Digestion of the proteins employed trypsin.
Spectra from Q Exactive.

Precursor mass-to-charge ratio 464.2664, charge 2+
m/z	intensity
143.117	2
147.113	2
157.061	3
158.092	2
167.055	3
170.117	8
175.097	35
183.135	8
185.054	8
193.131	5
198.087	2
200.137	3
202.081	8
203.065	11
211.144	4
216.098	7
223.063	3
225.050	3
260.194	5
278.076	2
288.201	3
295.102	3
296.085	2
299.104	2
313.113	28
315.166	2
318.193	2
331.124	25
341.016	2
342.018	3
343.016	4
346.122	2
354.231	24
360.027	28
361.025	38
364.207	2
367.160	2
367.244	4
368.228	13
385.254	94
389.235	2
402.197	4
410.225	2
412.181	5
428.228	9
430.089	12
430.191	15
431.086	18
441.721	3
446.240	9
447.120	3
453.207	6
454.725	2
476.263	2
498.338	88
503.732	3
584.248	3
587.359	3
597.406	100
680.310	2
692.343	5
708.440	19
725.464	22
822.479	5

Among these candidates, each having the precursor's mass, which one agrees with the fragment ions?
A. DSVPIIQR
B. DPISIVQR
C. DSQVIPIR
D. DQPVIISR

C; DSQVIPIR. b and y ion matches: 2 for A, 0 for B, 8 for C and 0 for D.

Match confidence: almost certain, 99%
Peaks accounted for:
mz,ion
158.092,y1-NH3
185.054,b2-H2O
198.087,internal SQ-H2O
203.065,b2
211.144,internal IP
216.098,internal SQ
288.201,y2
313.113,b3-H2O
315.166,internal SQV
331.124,b3
367.244,y3-H2O
368.228,y3-NH3
385.254,y3
402.197,a4
412.181,b4-H2O
430.191,b4
498.338,y4
597.406,y5
708.440,y6-NH3
725.464,y6